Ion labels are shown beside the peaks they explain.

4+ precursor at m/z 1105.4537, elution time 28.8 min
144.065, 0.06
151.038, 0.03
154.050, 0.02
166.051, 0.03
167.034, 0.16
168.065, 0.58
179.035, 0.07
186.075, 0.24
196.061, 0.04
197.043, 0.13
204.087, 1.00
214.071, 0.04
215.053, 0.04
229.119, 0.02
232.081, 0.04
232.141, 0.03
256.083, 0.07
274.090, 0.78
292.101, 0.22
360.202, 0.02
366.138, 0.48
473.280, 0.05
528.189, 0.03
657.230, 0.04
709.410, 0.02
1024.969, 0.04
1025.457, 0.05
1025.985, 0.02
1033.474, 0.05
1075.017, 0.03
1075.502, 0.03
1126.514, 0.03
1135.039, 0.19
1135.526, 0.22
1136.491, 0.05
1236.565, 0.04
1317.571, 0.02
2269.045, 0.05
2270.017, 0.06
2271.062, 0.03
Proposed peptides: unknown
Observed mass: 4417.786 Da

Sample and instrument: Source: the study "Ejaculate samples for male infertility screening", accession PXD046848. The biological source of the sample is Homo sapiens. The enzyme used for digestion was trypsin. Instrument | Q Exactive HF.